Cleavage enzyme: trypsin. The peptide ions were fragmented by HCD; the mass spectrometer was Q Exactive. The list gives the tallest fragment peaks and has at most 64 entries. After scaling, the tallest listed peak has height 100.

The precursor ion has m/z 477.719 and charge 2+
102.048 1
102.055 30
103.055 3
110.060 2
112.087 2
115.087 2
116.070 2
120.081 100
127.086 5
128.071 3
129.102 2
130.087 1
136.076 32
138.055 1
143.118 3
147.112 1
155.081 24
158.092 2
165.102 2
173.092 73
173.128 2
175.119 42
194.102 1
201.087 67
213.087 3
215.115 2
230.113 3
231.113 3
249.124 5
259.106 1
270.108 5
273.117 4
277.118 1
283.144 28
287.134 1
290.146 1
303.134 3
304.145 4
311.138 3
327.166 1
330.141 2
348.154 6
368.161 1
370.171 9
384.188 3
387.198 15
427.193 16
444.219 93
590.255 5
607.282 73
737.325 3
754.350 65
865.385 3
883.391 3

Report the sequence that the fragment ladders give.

The precursor at m/z 477.719 with charge 2+ has a neutral mass of 953.423 Da.

y ladder, starting at 19.018 for water plus a proton, read from the C-terminus:
y1 175.119: +156.101 = R
y2 290.146: +115.027 = D
y3 387.198: +97.052 = P
y4 444.219: +57.021 = G
y5 607.282: +163.063 = Y
y6 754.350: +147.068 = F
y7 883.391: +129.041 = E
Beyond the last y ion, up to the whole peptide (MH+): 71.04 = A

Starting from a proton (1.007), the b series reads from the N-terminus:
b2 201.087: +200.080 = perhaps A + E (order unknown)
b3 348.154: +147.067 = F

Sequence matched: AEFYGPDR (theoretical mass 953.424 Da).

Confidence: very strong, 99%
Fragment assignments:
y1 +R	175.119
y2 +D	290.146
y3 +P	387.198
y4 +G	444.219
y5 +Y	607.282
y5²⁺	304.145
y6 +F	754.350
y7 +E	883.391
b2 +AE	201.087
b3 +F	348.154
y1-NH3	158.092
y2-NH3	273.117
y3-NH3	370.171
y4-NH3	427.193
y5-NH3	590.255
y6-NH3	737.325
y7-H2O	865.385
b3-H2O	330.141
a2	173.092
internal GP-CO	127.086
internal GP	155.081
internal PD	213.087
internal EF-CO	249.124
internal EF-H2O	259.106
internal GPD	270.108
internal EF	277.118
internal FY-CO	283.144
internal FY	311.138
internal FYG	368.161
E immonium	102.055
R-NH3 immonium	112.087
F immonium	120.081
Y immonium	136.076